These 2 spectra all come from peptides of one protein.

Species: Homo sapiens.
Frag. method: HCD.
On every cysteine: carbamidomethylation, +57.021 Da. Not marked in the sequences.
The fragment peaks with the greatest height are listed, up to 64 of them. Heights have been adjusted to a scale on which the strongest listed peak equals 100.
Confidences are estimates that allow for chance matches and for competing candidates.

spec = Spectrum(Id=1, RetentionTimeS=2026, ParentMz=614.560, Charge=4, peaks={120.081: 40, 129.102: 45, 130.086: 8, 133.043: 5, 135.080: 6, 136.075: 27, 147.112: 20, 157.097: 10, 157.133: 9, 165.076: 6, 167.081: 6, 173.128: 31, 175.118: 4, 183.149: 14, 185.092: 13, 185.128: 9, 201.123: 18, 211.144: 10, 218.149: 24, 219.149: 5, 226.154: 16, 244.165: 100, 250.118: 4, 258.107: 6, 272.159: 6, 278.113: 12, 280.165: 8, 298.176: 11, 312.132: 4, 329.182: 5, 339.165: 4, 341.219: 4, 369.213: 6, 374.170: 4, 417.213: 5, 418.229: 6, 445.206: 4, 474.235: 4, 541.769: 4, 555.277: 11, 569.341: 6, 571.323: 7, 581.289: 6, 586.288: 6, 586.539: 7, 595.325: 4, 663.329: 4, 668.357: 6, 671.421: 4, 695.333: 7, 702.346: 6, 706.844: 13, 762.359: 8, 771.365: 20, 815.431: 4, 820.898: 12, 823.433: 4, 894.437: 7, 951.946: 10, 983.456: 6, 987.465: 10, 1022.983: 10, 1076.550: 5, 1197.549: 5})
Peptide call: LPSLAADFVESKDVCKNYAEAK (secure)
Assigned peaks:
120.081: F immonium
129.102: y1-H2O
130.086: y1-NH3
133.043: C(cam) immonium
136.075: Y immonium
147.112: y1
157.097: internal PS-CO
157.133: internal LA-CO
167.081: internal PS-H2O
183.149: a2
185.092: internal PS
185.128: internal LA
201.123: y2-NH3
211.144: b2
218.149: y2
250.118: internal NY-CO
258.107: internal AAD
272.159: internal SLA
278.113: internal NY
280.165: b3-H2O
298.176: b3
329.182: y3-H2O
339.165: y6-H2O^2
369.213: internal PSLA
418.229: y4
541.769: y9^2
555.277: internal PSLAAD
581.289: y5
586.288: y21^4
586.539: y21^4 iso1
663.329: y11^2
668.357: b7
695.333: y6
706.844: y12^2
762.359: y13-H2O^2
771.365: y13^2
815.431: b8
820.898: y14^2
823.433: y7
894.437: y15^2
951.946: y16^2
983.456: y8
987.465: y17^2
1022.983: y18^2
1197.549: y10

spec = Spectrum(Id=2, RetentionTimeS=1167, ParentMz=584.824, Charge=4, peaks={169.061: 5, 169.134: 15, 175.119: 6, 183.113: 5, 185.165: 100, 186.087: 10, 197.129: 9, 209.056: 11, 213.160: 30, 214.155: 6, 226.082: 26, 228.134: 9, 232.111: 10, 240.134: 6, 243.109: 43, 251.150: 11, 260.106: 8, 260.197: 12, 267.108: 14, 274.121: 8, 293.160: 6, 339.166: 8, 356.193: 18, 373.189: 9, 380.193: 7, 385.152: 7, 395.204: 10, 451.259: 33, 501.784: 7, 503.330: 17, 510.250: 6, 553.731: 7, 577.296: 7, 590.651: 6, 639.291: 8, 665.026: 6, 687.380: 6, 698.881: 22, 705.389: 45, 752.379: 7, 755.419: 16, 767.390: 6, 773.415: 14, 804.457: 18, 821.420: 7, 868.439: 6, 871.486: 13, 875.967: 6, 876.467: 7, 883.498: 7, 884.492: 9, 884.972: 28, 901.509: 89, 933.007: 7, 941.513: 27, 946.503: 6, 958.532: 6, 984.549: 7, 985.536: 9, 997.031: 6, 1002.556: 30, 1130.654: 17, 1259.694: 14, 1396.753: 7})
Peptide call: VLNQLCVLHEKTPVSDRVTK (secure)
Assigned peaks:
169.134: internal PV-CO
185.165: a2
197.129: internal PV
213.160: b2
228.134: internal LN
232.111: internal CV-CO
243.109: internal NQ
251.150: internal LH
260.106: internal CV
267.108: internal HE
274.121: internal LC
356.193: internal LNQ
373.189: internal LCV
380.193: internal LHE
395.204: internal HEK
451.259: y8^2
501.784: y9^2
503.330: y4
510.250: internal CVLH
687.380: y6-H2O
698.881: y12^2
705.389: y6
755.419: y13^2
804.457: y7
875.967: y15-H2O^2
876.467: y15-H2O^2 iso1
883.498: y8-H2O
884.972: y15^2
901.509: y8
933.007: y16-NH3^2
941.513: y16^2
984.549: y9-H2O
985.536: y9-NH3
997.031: y17-NH3^2
1002.556: y9
1130.654: y10
1259.694: y11
1396.753: y12

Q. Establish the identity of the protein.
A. Albumin (ALB, P02768).

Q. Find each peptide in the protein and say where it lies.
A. LPSLAADFVESKDVCKNYAEAK (326-347), VLNQLCVLHEKTPVSDRVTK (480-499).

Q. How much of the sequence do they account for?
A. They cover 42 of 609 residues (7%).